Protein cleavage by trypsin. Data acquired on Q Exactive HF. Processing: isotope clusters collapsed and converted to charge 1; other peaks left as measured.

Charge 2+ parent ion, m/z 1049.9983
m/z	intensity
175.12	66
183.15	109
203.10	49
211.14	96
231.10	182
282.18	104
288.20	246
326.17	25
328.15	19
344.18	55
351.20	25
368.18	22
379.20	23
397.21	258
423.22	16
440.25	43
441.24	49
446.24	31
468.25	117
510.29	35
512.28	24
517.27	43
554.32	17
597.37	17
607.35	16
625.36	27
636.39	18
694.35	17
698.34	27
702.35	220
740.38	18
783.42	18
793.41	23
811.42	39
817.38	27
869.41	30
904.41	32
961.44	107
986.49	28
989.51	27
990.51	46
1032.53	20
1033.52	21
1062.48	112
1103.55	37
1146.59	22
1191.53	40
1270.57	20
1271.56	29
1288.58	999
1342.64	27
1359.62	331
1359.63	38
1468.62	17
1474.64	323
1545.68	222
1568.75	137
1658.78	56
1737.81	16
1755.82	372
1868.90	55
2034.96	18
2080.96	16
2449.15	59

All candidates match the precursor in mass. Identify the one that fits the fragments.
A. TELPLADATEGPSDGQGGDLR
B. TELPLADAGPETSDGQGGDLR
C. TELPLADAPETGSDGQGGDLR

Candidate C: TELPLADAPETGSDGQGGDLR.

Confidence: high, 99%
Interpreted peaks: {"175.12": "y1", "183.15": "LP-28 internal", "203.10": "a2", "211.14": "LP internal", "231.10": "b2", "282.18": "PLA internal", "288.20": "y2", "326.17": "b3-18", "328.15": "PET internal", "344.18": "b3", "397.21": "PLAD internal", "423.22": "b4-18", "441.24": "b4", "468.25": "PLADA internal", "517.27": "y5", "554.32": "b5", "607.35": "b6-18", "625.36": "b6", "702.35": "y7", "740.38": "b7", "783.42": "a8", "793.41": "b8-18", "811.42": "b8", "817.38": "y8", "869.41": "y18-18(2+)", "904.41": "y9", "961.44": "y10", "1062.48": "y11", "1191.53": "y12", "1270.57": "y13-18", "1271.56": "y13-17", "1288.58": "y13", "1359.62": "y14", "1474.64": "y15", "1545.68": "y16", "1658.78": "y17", "1737.81": "y18-18", "1755.82": "y18", "1868.90": "y19"}